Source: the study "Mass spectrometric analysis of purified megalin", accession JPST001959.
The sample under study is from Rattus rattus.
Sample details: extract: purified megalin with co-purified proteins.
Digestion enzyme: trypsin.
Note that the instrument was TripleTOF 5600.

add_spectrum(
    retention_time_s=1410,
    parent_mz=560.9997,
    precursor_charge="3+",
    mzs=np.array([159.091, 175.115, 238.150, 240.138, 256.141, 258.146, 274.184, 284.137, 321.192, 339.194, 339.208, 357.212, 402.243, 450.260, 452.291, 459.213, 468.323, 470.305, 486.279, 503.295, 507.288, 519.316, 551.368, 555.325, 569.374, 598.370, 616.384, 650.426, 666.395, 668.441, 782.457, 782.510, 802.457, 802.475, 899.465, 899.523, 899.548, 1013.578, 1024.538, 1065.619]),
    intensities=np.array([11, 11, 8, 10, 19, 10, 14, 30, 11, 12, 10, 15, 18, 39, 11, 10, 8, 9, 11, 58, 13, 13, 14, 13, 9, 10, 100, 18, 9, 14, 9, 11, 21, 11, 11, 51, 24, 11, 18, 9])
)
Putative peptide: EKVLVVNPWLTQVR
Confidence in the match: 99%
Could also be: nothing close
Theoretical neutral mass: 1679.9723 Da; Mass error: +3.0 ppm; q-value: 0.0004; Observed mass: 1679.977 Da
Peak identities: imm(W) at 159.091 | y1 at 175.115 | b2-H2O at 240.138 | b2 at 258.146 | y2 at 274.184 | b3-H2O at 339.208 | b3 at 357.212 | y3 at 402.243 | y7++ at 450.260 | b4-H2O at 452.291 | b4 at 470.305 | y4 at 503.295 | y8++ at 507.288 | parent-NH3+++ at 555.325 | b5 at 569.374 | y5-H2O at 598.370 | y5 at 616.384 | b6-H2O at 650.426 | b6 at 668.441 | y6 at 802.457 | y7 at 899.523 | b9 at 1065.619